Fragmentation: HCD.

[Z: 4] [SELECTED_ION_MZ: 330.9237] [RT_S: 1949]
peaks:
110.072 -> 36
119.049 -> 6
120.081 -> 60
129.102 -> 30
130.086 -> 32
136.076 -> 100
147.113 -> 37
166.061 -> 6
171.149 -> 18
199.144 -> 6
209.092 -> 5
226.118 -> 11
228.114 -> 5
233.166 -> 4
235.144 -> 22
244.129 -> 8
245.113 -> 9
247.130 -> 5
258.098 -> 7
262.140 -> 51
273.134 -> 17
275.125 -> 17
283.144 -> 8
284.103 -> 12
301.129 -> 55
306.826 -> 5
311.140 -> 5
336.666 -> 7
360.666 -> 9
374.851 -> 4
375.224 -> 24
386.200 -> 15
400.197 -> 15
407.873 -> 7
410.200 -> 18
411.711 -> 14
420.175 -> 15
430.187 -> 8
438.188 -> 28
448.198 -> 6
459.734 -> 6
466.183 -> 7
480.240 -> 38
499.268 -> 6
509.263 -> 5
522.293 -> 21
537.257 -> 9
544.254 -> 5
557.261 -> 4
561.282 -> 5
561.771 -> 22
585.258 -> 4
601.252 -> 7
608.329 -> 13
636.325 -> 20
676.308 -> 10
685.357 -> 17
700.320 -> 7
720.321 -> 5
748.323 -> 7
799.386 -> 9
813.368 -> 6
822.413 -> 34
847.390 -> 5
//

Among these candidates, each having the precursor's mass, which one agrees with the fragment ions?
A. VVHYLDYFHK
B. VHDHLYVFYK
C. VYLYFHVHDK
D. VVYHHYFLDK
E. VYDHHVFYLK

Select D (VVYHHYFLDK).

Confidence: 99%
Explained peaks:
136.076  imm Y
120.081  imm F
301.129  int. YH
262.140  y2
480.240  y7 2+
147.113  y1
110.072  imm H
822.413  y6
130.086  y1-NH3
129.102  y1-H2O
438.188  int. YHH
375.224  y3
561.771  y8 2+
522.293  y4
636.325  b5
171.149  a2
685.357  y5
273.134  int. YH-CO
275.125  int. HH
400.197  b6 2+
411.711  y6 2+
608.329  a5
537.257  int. VYHH
245.113  y2-NH3
799.386  b6
244.129  y2-H2O
283.144  int. YF-CO
601.252  int. YHHY
407.873  y9 3+
448.198  int. HYF
199.144  b2
499.268  b4
247.130  int. HH-CO
311.140  int. YF
561.282  int. HYFL
585.258  int. HHYF
374.851  y8 3+